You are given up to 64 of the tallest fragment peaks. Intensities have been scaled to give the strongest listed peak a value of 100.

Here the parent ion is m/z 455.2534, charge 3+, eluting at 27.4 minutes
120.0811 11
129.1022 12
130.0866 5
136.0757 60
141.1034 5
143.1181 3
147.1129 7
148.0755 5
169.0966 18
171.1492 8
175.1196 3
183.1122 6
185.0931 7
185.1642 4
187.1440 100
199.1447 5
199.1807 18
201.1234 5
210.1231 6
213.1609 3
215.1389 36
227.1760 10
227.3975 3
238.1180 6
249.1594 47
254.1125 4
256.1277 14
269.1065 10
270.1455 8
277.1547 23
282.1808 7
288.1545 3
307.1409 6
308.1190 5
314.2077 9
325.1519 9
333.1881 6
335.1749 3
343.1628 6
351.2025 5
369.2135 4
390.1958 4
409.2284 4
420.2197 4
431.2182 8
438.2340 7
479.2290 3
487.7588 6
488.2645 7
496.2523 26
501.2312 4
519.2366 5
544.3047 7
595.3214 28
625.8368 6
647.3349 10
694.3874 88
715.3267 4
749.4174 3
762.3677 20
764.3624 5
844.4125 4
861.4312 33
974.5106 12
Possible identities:
#1 LYLIVDKENEK (prob. 0.99)
PTMs: none
Molecular formula: C62H102N14O20
Calculated monoisotopic mass: 1362.7395 Da
Error: -0.8 ppm
Explained intensity: 34%
Backbone bonds with an ion: 9 of 10
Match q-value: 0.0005
From protein: Spermidine N(1)-acetyltransferase (speG, P0A952)
Taxon: Escherichia coli
Observed mass: 1362.738 Da
Order taken from the database: N9-E10
Labelled peaks:
- y1, 147.1129
- y3, 390.1958
- y4, 519.2366
- y5, 647.3349
- y6, 762.3677
- y7, 861.4312
- y7(2+), 431.2182
- y8, 974.5106
- y8(2+), 487.7588
- y9(2+), 544.3047
- y10(2+), 625.8368
- b2, 277.1547
- y1-H2O, 129.1022
- y1-NH3, 130.0866
- y4-H2O, 501.2312
- y7-NH3, 844.4125
- a2, 249.1594
- immonium Y, 136.0757
- y8(2+) isotope, 488.2645
Probably co-isolated: TIVVYGTR (2+, m/z 454.76): y1 175.1196, b2 215.1389, b3 314.2077, y3 333.1881, y4 496.2523, y5 595.3214, y6 694.3874

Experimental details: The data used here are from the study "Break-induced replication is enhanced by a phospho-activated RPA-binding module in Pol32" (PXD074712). Species listed for the study: Escherichia coli and Saccharomyces cerevisiae. enzyme=trypsin. Mass spectrometer Orbitrap Exploris 480, fragmentation HCD.